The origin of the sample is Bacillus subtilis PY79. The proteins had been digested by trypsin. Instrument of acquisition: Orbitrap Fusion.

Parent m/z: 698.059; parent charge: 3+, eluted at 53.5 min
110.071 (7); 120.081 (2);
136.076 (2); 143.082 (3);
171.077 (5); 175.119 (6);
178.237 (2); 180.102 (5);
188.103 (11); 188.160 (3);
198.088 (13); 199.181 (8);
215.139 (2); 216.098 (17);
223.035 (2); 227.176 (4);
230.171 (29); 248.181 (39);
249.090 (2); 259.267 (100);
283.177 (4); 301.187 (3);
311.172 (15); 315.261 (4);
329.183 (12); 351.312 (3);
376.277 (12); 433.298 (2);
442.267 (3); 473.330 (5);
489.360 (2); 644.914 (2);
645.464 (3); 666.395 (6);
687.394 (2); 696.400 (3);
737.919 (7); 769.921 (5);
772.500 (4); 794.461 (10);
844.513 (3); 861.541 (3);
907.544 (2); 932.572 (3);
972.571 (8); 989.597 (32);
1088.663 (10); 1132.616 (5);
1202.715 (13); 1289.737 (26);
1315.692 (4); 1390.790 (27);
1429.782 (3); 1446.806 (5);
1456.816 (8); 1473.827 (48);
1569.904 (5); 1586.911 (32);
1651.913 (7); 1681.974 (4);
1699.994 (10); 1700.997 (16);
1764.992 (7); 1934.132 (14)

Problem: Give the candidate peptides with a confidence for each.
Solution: NTILIM[Oxidation]TSNVGASELK[TMT6plex]R, probability 0.99

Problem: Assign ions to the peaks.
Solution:
175.119  y(1)+
645.464  y(3)+
861.541  y(5)+
932.572  y(6)+
989.597  y(7)+
1088.663  y(8)+
1202.715  y(9)+
1289.737  y(10)+
1390.790  y(11)+
216.098  b(2)+
329.183  b(3)+
442.267  b(4)+
844.513  y(5)-NH3+
972.571  y(7)-NH3+
1473.827  y(12)-CH4SO+
1586.911  y(13)-CH4SO+
1699.994  y(14)-CH4SO+
198.088  b(2)-H2O+
311.172  b(3)-H2O+
188.103  a(2)+
301.187  a(3)+
230.171  cleaved tag
1700.997  y(14)-CH4SO+ M+1

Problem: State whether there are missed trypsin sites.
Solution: 1, after K16.

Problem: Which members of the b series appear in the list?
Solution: b2, b3 and b4.